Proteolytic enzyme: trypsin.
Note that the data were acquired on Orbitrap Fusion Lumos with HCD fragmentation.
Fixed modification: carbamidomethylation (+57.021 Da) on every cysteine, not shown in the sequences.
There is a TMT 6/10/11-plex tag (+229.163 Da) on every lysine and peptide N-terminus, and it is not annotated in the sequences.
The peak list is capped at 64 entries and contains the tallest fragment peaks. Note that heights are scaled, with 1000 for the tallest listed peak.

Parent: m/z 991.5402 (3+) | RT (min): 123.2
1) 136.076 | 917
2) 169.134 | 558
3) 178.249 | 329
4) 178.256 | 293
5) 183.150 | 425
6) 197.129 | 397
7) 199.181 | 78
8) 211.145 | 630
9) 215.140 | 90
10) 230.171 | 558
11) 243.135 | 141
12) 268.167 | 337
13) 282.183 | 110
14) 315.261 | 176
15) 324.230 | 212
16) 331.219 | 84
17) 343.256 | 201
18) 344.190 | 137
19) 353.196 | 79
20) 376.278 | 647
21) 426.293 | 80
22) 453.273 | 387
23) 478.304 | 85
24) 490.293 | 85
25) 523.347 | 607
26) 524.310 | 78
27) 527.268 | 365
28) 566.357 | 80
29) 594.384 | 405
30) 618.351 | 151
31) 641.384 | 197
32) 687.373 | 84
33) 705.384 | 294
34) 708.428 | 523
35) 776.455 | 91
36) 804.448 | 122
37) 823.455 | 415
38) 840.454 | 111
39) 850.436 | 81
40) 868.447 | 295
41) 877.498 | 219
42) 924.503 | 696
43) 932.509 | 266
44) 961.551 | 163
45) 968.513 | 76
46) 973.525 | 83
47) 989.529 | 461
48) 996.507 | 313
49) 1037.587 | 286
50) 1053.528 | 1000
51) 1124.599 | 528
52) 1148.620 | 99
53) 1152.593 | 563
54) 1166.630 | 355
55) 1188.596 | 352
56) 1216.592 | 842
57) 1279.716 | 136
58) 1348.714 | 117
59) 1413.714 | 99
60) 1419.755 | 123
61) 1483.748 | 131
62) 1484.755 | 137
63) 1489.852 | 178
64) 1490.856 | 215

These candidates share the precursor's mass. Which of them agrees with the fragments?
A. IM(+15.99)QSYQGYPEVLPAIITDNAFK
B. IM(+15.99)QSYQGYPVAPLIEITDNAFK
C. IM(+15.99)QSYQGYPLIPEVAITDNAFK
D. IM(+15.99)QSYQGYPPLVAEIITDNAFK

It's B: IM(+15.99)QSYQGYPVAPLIEITDNAFK.

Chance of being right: 99%
Fragment ions:
376.278  y1
523.347  y2
594.384  y3
708.428  y4
823.455  y5
924.503  y6
1037.587  y7
1166.630  y8
1279.716  y9
1489.852  y11
343.256  b1
490.293  b2
618.351  b3
705.384  b4
868.447  b5
996.507  b6
1053.528  b7
1216.592  b8
1483.748  b11
1148.620  y8-H2O
426.293  b2-CH4SO
641.384  b4-CH4SO
687.373  b4-H2O
804.448  b5-CH4SO
850.436  b5-H2O
932.509  b6-CH4SO
989.529  b7-CH4SO
1152.593  b8-CH4SO
1348.714  b10-CH4SO
1419.755  b11-CH4SO
315.261  a1
840.454  a5
968.513  a6
1188.596  a8
169.134  int(PV-CO)
183.150  int(PL-CO)
197.129  int(PV)
211.145  int(PL)
215.140  int(IT)
243.135  int(IE)
268.167  int(PVA)
282.183  int(APL)
324.230  int(PLI)
453.273  int(PLIE)
478.304  int(PVAPL)
566.357  int(PLIEI)
136.076  imm(Y)
230.171  intact tag
1484.755  b11 M+1
1490.856  y11 M+1